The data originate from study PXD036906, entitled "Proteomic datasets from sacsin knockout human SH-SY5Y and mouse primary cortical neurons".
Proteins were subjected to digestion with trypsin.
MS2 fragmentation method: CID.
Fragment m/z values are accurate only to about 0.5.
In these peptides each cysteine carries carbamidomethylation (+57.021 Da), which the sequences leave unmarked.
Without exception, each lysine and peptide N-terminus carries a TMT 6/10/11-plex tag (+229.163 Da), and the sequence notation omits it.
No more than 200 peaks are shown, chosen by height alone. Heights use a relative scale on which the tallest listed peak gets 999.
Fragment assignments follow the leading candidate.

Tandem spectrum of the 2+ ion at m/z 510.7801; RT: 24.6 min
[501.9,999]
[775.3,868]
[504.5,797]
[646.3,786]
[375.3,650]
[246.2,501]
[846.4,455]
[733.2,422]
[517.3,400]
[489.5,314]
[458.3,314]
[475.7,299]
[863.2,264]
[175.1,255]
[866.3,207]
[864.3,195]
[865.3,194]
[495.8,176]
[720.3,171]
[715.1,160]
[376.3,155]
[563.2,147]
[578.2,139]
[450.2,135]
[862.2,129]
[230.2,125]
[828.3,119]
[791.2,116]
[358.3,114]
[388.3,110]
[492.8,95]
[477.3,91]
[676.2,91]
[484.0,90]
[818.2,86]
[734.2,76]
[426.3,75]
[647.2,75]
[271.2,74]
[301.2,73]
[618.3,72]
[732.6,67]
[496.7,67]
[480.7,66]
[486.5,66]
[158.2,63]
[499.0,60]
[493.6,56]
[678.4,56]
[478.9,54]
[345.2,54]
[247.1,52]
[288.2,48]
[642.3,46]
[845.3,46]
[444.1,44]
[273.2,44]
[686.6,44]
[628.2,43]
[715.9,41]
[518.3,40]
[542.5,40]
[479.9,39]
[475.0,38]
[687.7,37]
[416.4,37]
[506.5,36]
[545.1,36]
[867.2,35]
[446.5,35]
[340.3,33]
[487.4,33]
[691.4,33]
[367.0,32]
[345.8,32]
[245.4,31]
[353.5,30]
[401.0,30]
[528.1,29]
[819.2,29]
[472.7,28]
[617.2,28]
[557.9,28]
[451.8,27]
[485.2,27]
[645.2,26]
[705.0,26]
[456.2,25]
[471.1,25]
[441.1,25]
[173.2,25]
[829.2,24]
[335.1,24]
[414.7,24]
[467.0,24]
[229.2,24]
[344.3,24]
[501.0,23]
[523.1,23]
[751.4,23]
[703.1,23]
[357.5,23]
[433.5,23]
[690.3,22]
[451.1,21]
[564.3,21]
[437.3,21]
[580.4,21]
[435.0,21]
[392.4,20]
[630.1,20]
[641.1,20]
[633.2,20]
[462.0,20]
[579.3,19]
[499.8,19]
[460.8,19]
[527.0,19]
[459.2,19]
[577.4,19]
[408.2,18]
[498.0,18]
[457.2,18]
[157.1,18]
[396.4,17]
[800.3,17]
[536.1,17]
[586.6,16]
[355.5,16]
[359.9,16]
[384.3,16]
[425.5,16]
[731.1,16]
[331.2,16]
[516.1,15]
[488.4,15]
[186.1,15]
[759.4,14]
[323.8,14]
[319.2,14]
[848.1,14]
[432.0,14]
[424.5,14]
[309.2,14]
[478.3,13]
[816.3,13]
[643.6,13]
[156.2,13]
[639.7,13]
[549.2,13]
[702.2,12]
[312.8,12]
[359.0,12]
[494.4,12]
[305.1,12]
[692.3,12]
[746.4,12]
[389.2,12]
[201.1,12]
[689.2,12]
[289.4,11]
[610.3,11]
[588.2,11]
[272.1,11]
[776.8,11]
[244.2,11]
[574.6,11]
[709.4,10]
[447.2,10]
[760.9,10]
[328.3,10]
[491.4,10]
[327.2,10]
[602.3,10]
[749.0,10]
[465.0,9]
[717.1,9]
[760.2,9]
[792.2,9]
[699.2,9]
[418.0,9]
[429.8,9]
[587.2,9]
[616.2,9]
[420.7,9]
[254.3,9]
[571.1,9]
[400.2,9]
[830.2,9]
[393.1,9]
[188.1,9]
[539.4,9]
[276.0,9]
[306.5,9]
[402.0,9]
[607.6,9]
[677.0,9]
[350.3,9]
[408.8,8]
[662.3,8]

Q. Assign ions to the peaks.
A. 175.1 = y1 +R | 288.2 = y2 +L | 375.3 = y3 +S | 720.3 = y6 +SEE | 301.2 = b1 +A | 388.3 = b2 +S | 517.3 = b3 +E | 646.3 = b4 +E | 733.2 = b5 +S | 846.4 = b6 +L | 271.2 = y2-NH3 | 358.3 = y3-NH3 | 628.2 = b4-H2O | 273.2 = a1 | 501.9 = prec-H2O++ | 376.3 = y3 iso1 | 389.2 = b2 iso1 | 518.3 = b3 iso1 | 647.2 = b4 iso1 | 734.2 = b5 iso1

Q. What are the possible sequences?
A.
  ASEESLR 98%